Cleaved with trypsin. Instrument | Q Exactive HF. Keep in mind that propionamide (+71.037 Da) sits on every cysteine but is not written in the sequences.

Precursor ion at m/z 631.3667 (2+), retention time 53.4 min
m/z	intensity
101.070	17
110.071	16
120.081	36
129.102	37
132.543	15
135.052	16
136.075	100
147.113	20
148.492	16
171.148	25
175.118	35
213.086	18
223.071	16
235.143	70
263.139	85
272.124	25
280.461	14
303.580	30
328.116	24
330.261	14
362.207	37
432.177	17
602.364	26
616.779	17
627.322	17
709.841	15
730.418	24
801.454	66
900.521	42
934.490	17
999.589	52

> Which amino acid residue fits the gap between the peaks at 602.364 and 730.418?
The gap comes to 128.054. The residue that fits is glutamine (Q), residue mass 128.059.

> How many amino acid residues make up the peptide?
Its length is 11 residues.

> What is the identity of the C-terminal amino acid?
It is arginine (R).

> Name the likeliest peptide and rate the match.
* YVVVAQLNLSR 0.99

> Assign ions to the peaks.
imm Q 101.07
imm Y 136.08
y1 175.12
a2 235.14
b2 263.14
b3 362.21
y5 602.36
y6 730.42
y7 801.45
y8 900.52
y9 999.59

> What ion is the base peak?
m/z 136.075 is assigned as imm Y, that is, the immonium ion of tyrosine.